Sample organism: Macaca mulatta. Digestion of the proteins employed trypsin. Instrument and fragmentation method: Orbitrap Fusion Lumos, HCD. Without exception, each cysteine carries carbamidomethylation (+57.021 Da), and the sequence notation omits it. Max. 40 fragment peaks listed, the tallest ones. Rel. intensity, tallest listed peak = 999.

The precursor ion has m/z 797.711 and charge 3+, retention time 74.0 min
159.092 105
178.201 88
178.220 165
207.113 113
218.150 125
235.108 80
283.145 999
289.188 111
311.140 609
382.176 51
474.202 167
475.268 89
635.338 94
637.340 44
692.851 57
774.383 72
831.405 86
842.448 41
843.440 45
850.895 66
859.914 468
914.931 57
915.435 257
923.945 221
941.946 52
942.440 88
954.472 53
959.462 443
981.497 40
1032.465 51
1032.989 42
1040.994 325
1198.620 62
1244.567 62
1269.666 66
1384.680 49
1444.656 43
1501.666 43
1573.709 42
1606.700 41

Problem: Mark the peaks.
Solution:
- W immonium, 159.092
- int(YA-CO), 207.113
- y2, 218.150
- int(YA), 235.108
- a2, 283.145
- y3, 289.188
- b2, 311.140
- int(FYA), 382.176
- b3, 474.202
- y4, 475.268
- y13(2+), 635.338
- y14(2+), 692.851
- y15(2+), 774.383
- y16(2+), 831.405
- y9, 842.448
- y17(2+), 859.914
- y18-H2O(2+), 914.931
- y18-NH3(2+), 915.435
- y18(2+), 923.945
- y19(2+), 959.462
- y20(2+), 1040.994
- y12, 1198.620
- y13, 1269.666
- y14, 1384.680
- b14, 1606.700

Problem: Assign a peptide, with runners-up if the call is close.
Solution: {"YFYAQGNYDAAERGPGGVWAAK": 0.99}

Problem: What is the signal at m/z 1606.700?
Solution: Identity of m/z 1606.700: b14 - the first 14 residues (YFYAQGNYDAAERG), charge 1+.

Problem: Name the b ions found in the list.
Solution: b2, b3 and b14.

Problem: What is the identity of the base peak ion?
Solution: That peak, m/z 283.145, is a2: the first 2 residues (YF), charge 1+, minus CO.

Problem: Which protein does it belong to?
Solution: Serum amyloid A protein (SAA4, F6V9Q5), residues 53 to 74.